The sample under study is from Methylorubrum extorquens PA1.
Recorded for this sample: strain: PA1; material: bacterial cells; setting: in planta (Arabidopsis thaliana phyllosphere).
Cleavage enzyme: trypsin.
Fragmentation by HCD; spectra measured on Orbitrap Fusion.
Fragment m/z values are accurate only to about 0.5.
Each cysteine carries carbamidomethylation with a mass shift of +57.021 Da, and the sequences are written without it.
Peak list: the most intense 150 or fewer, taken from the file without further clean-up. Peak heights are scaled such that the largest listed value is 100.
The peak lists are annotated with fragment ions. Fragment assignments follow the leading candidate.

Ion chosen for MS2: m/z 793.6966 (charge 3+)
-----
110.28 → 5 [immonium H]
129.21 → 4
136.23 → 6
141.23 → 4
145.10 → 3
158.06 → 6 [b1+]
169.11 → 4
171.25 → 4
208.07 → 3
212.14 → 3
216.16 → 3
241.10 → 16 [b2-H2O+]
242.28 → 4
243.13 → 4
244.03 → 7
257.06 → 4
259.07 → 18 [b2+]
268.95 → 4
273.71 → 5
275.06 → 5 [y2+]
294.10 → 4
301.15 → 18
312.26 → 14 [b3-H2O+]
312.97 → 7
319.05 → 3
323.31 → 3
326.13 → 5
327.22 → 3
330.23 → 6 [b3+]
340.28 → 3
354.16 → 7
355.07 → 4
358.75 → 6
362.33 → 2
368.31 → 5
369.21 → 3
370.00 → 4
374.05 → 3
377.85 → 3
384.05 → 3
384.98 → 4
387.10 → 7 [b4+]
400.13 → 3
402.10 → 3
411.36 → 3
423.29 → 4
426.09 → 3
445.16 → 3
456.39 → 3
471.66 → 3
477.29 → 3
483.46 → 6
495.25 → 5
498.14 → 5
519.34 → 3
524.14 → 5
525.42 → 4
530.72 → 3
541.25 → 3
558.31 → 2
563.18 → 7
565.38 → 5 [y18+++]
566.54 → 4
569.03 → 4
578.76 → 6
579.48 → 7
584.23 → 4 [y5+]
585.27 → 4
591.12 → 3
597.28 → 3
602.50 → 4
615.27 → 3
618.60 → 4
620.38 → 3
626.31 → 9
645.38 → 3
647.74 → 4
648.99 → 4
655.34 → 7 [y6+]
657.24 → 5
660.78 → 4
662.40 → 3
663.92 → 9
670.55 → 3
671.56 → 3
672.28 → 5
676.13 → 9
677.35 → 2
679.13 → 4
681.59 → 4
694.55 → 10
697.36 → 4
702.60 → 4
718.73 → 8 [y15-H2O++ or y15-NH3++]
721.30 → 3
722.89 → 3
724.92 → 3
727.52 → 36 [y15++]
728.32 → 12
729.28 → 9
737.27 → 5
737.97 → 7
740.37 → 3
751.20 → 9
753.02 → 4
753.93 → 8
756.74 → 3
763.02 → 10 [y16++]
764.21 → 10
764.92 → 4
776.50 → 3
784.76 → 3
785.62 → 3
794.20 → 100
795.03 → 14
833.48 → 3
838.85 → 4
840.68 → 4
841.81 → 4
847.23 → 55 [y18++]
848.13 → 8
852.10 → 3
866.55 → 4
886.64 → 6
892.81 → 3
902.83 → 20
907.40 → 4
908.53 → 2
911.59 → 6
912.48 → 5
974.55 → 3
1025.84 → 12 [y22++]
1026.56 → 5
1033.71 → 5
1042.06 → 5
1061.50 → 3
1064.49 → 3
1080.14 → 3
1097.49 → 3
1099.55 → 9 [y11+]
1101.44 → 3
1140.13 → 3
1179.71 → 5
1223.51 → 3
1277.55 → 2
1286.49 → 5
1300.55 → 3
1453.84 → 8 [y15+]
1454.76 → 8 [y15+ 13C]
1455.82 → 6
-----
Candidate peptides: {"[Carbamyl]-NTAGGDQPAAPGTVGAMNAAGHDQK": "fairly confident"}
Explained intensity: 25% | Cleavages seen: 11 of 24 | Species: Methylorubrum extorquens | Order taken from the database: G5-Q7, P8-A9, P11-V14, G15-A19, G21-D23, Q24-K25